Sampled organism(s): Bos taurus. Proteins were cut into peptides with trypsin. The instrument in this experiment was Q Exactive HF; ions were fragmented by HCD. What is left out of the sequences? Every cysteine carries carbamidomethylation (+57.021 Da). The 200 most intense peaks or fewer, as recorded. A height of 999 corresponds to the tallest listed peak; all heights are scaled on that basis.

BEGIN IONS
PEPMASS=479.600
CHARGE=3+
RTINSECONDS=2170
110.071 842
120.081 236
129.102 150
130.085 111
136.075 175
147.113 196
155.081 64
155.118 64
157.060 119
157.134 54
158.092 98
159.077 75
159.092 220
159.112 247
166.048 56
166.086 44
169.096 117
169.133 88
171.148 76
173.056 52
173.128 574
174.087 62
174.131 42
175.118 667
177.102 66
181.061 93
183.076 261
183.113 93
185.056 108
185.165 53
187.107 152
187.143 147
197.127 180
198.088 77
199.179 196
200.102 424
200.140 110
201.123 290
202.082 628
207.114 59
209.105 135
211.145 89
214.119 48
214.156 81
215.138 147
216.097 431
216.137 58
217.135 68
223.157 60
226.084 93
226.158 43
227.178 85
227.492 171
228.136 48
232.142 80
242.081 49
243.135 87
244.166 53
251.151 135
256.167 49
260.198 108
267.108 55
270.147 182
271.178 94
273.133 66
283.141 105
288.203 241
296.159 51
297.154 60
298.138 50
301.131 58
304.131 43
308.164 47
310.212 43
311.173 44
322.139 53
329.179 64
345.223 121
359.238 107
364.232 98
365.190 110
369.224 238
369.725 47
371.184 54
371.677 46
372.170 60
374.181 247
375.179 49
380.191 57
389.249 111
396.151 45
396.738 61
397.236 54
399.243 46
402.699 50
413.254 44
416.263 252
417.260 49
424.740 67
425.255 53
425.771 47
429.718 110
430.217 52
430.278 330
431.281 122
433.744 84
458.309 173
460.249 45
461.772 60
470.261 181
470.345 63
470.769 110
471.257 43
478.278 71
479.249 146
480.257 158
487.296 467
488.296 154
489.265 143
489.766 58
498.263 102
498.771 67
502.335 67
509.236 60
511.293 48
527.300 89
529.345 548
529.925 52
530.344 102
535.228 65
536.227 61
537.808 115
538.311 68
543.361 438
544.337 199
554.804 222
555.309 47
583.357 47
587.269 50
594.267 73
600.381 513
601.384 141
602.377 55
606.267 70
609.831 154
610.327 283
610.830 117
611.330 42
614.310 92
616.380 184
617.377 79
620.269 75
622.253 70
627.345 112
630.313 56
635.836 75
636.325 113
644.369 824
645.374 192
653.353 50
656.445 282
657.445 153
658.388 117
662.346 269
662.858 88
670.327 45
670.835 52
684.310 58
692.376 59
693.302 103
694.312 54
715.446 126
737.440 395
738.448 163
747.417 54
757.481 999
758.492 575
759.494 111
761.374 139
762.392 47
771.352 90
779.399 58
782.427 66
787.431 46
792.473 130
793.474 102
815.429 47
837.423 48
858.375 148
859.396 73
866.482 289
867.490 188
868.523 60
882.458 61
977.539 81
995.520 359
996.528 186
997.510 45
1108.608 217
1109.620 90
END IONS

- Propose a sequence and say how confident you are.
  LSQLEEHLAQLR
Certainty: 99%

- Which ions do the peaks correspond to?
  [(110.071, "immonium H"), (158.092, "y1-NH3"), (173.128, "a2"), (174.131, "a2 M+1"), (175.118, "y1"), (183.113, "b2-H2O"), (201.123, "b2"), (271.178, "y2-NH3"), (288.203, "y2"), (311.173, "b3-H2O"), (329.179, "b3"), (369.224, "y6 2+"), (369.725, "y6 2+ M+1"), (380.191, "internal EHL"), (396.151, "internal EEH"), (416.263, "y3"), (424.740, "y7-H2O 2+"), (433.744, "y7 2+"), (487.296, "y4"), (488.296, "y4 M+1"), (489.265, "y8-H2O 2+"), (489.766, "y8-H2O 2+ M+1"), (498.263, "y8 2+"), (509.236, "internal LEEH"), (554.804, "y9 2+"), (555.309, "y9 2+ M+1"), (583.357, "y5-NH3"), (600.381, "y5"), (601.384, "y5 M+1"), (609.831, "y10-H2O 2+"), (610.327, "y10-NH3 2+"), (610.830, "y10-NH3 2+ M+1"), (611.330, "y10-NH3 2+ M+2"), (653.353, "y11-H2O 2+"), (662.346, "y11 2+"), (737.440, "y6"), (738.448, "y6 M+1"), (866.482, "y7"), (867.490, "y7 M+1"), (995.520, "y8"), (996.528, "y8 M+1"), (1108.608, "y9"), (1109.620, "y9 M+1")]
Likely co-fragmented peptide: AQTLLAAIR/2 at m/z 478.80, with b2 200.102, y3 359.238, y4 430.278, y5 543.361, y6 656.445